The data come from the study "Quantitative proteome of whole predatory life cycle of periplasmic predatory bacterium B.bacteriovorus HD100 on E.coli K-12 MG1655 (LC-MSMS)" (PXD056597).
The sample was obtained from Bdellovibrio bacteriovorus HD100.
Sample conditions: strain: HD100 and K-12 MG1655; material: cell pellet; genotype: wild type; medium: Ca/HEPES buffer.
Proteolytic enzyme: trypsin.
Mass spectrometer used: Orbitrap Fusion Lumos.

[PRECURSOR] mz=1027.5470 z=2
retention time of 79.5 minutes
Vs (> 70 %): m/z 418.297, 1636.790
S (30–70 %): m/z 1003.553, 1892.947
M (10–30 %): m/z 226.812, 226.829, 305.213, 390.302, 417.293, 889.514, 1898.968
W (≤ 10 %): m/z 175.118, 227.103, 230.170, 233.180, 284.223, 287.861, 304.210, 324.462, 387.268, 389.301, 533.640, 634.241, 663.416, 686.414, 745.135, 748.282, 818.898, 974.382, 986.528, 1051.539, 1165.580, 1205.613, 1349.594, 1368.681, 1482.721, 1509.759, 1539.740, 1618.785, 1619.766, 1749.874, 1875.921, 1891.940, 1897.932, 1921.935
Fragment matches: {"y1": 175.118, "int(PE)": 227.103, "cleaved tag": 305.213, "y3": 387.268, "a1": 390.302, "b1": 418.297, "int(PGNYSD)": 634.241, "y5": 663.416, "b4": 686.414, "y14²⁺": 818.898, "y7": 889.514, "y8-NH3": 986.528, "y8": 1003.553, "b7": 1051.539, "b8": 1165.580, "y10": 1205.613, "y11": 1368.681, "y12": 1482.721, "y13": 1539.740, "y14-H2O": 1618.785, "y14-NH3": 1619.766, "y14": 1636.790, "b13-NH3": 1749.874}
Top candidate: [TMTpro]-LPGNYSDNPEYLVLR
Confidence: confident
Alternatives: none close
Modified residues: a TMTpro tag on the N-terminus
Source protein: Uncharacterized protein (Bd3702, Q6MH56)
Location: 314-328
Observed mass: 2053.079 Da
Stretches of unproven order: S6-D7, P9-E10, Y11-L12, V13-L14